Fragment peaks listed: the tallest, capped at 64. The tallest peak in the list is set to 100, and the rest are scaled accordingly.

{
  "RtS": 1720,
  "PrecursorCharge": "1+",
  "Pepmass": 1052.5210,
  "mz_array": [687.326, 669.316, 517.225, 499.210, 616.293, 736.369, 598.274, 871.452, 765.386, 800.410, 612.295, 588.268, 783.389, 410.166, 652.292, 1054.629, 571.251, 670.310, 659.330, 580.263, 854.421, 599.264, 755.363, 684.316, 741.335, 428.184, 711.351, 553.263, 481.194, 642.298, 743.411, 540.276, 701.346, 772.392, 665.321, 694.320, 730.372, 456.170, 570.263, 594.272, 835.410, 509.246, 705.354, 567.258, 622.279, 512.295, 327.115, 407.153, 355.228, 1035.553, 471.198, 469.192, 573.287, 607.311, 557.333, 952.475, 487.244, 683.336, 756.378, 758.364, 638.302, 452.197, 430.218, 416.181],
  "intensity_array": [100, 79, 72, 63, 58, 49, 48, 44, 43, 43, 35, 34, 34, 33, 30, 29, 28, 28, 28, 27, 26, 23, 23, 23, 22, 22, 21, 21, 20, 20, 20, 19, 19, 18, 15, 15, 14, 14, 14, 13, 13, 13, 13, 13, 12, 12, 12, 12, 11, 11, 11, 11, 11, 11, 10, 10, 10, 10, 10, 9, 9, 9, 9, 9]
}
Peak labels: 355.228 -> int AVAL; 499.210 -> b5-H2O; 517.225 -> b5; 599.264 -> b6-NH3; 616.293 -> b6; 659.330 -> a7; 669.316 -> b7-H2O; 670.310 -> b7-NH3; 687.326 -> b7; 783.389 -> b8-NH3; 800.410 -> b8; 854.421 -> b9-NH3; 871.452 -> b9
Rank 1: NETTAVALAY
Conf.: almost certain
Modifications: none | Theoretical neutral mass: 1051.5186 Da | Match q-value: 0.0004 | Measured neutral mass: 1051.514 Da | Order not fixed by the main ion series: N1-A5

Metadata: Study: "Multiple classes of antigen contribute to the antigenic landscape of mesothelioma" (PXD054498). The sample originates from Homo sapiens. Proteolytic digestion was not part of the sample preparation. Spectra were acquired on Bruker Daltonics timsTOF series.